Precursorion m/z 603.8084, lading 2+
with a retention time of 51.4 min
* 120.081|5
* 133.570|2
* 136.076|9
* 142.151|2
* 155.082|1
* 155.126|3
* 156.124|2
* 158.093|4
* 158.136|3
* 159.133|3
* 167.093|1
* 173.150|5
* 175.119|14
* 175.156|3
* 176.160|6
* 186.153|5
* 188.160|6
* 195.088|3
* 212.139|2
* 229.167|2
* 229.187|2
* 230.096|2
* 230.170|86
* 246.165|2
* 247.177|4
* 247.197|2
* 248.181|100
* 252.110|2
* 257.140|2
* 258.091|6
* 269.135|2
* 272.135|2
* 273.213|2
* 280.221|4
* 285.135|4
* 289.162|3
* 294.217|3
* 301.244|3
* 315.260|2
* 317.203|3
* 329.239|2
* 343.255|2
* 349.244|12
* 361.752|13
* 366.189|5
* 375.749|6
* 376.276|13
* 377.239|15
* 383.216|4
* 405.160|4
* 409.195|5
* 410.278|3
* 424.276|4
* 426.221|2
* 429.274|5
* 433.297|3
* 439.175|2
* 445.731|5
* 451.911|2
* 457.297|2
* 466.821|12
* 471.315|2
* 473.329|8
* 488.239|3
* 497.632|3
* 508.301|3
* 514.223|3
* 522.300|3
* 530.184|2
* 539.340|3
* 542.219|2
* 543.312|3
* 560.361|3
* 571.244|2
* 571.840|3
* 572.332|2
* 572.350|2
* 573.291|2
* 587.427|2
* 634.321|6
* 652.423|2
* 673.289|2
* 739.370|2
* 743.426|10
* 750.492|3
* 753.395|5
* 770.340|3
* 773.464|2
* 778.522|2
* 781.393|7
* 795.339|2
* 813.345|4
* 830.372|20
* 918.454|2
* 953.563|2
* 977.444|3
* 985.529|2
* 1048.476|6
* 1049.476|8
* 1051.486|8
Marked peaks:
175.12	y1
289.16	y3
426.22	y4
573.29	y5
830.37	y7
377.24	b1
634.32	b3
781.39	b4
918.45	b5
488.24	b6^2+
158.09	y1-17
272.14	y3-17
409.20	y4-17
813.35	y7-17
349.24	a1
753.40	a4
120.08	imm(F)
230.17	tag ion
Proposed peptide: (tmt)-FPC(cam)FHGGR
Confidence: very high, 99%
PTMs: a TMT 6/10/11-plex tag on the N-terminus and carbamidomethylation on C3
Monoisotopic mass: 1205.5967 Da
Error: +4.6 ppm
Explained intensity: 34%
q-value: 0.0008
Protein's organism: Mus musculus
Precursor neutral mass: 1205.602 Da
Order not shown by the fragments: P2-C3

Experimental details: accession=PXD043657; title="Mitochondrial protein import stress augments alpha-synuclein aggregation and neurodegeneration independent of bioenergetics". The biological source of the sample is Mus musculus. Sample details: material: spinal cord, Triton X-100 insoluble fraction; extract: 0.5% Triton X-100 insoluble fraction. Digestion: trypsin. Data acquired on Orbitrap Fusion Lumos.